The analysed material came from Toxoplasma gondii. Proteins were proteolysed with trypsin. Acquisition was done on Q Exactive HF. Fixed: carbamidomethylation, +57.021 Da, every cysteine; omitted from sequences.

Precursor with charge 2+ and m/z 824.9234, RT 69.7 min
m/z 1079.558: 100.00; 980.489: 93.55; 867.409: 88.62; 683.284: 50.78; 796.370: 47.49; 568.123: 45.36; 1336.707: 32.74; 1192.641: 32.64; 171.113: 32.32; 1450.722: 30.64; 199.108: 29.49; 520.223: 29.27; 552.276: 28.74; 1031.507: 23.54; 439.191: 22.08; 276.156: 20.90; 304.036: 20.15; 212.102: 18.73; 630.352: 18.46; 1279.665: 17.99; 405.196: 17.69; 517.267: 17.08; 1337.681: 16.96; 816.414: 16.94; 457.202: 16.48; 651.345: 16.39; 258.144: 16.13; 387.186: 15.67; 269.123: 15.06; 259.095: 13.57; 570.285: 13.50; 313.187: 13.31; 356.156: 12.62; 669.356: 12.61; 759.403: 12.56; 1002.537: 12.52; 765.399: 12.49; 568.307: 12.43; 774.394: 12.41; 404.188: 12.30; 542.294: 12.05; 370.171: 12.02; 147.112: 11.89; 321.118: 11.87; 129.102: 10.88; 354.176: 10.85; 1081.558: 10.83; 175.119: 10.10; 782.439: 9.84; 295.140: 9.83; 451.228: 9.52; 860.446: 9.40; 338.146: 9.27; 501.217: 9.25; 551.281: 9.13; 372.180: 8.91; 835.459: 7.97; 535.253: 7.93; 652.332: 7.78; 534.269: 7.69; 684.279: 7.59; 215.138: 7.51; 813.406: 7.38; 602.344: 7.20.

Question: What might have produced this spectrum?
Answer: TPNGSIVIALYDEEK [confident, 99%]

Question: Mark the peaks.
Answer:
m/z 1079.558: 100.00 y9; 980.489: 93.55 y8; 867.409: 88.62 y7; 683.284: 50.78 y5; 796.370: 47.49 y6; 568.123: 45.36 ?; 1336.707: 32.74 y12; 1192.641: 32.64 y10; 171.113: 32.32 a2; 1450.722: 30.64 ?; 199.108: 29.49 b2; 520.223: 29.27 y4; 552.276: 28.74 b6-H2O; 1031.507: 23.54 ?; 439.191: 22.08 b5-H2O; 276.156: 20.90 y2; 304.036: 20.15 ?; 212.102: 18.73 internal PN; 630.352: 18.46 ?; 1279.665: 17.99 y11; 405.196: 17.69 y3; 517.267: 17.08 ?; 1337.681: 16.96 ?; 816.414: 16.94 precursor-NH3++; 457.202: 16.48 b5; 651.345: 16.39 b7-H2O; 258.144: 16.13 y2-H2O; 387.186: 15.67 y3-H2O; 269.123: 15.06 internal PNG; 259.095: 13.57 ?; 570.285: 13.50 b6; 313.187: 13.31 ?; 356.156: 12.62 internal PNGS; 669.356: 12.61 b7; 759.403: 12.56 ?; 1002.537: 12.52 ?; 765.399: 12.49 y14-H2O++; 568.307: 12.43 internal PNGSIV; 774.394: 12.41 y14++; 404.188: 12.30 ?; 542.294: 12.05 a6; 370.171: 12.02 b4; 147.112: 11.89 y1; 321.118: 11.87 ?; 129.102: 10.88 y1-H2O; 354.176: 10.85 ?; 1081.558: 10.83 ?; 175.119: 10.10 ?; 782.439: 9.84 b8; 295.140: 9.83 b3-H2O; 451.228: 9.52 ?; 860.446: 9.40 ?; 338.146: 9.27 ?; 501.217: 9.25 ?; 551.281: 9.13 ?; 372.180: 8.91 ?; 835.459: 7.97 b9-H2O; 535.253: 7.93 ?; 652.332: 7.78 b7-NH3; 534.269: 7.69 ?; 684.279: 7.59 ?; 215.138: 7.51 ?; 813.406: 7.38 ?; 602.344: 7.20 ?.
Probably co-isolated: IAQLEEELEEEQGNTELINDR [z=3] - y1 175.119, b3 313.187, y3 404.188, y4 517.267, y5 630.352, y7 860.446, y9 1031.507